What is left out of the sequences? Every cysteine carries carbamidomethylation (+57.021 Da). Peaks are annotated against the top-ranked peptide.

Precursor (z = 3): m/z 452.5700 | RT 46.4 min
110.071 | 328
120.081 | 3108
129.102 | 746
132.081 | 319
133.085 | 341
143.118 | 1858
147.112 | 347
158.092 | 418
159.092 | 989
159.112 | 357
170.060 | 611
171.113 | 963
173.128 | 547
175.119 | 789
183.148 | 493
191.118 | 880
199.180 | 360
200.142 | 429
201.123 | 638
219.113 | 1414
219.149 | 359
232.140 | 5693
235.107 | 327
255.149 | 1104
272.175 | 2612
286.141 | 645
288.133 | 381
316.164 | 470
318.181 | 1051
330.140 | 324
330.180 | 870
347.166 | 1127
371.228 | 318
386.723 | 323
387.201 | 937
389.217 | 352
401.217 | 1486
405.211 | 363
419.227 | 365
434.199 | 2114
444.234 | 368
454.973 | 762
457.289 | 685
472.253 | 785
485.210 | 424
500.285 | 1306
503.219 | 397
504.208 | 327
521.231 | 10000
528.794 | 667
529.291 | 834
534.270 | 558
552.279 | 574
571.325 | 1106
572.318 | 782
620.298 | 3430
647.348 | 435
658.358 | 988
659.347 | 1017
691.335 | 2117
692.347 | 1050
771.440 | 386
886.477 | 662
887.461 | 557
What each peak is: 175.119 (y1 +R); 232.140 (y2 +G); 347.166 (y3 +D); 434.199 (y4 +S); 521.231 (y5 +S); 620.298 (y6 +V); 691.335 (y7 +A); 219.113 (b2 +FA); 318.181 (b3 +V); 552.279 (b5 +FS); 158.092 (y1-NH3); 330.140 (y3-NH3); 503.219 (y5-H2O); 504.208 (y5-NH3); 534.270 (b5-H2O); 647.348 (b6-H2O); 191.118 (a2); 143.118 (int. AV-CO); 171.113 (int. AV); 173.128 (int. SI-CO); 201.123 (int. SI); 235.107 (int. FS); 371.228 (int. SIAV); 405.211 (int. AVFS); 419.227 (int. FSIA); 120.081 (immonium F)
Match: FAVFSIAVSSDGR
Confidence in the match: confident
Next best: none
Modifications: none
Elemental formula: C61H94N16O19
Bonds covered: 10 of 12
Observed mass: 1354.688 Da
Stretches of unproven order: F1-A2, F4-S5

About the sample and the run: Sample: Homo sapiens. Protein digestion was performed with trypsin. The data were collected using HCD fragmentation.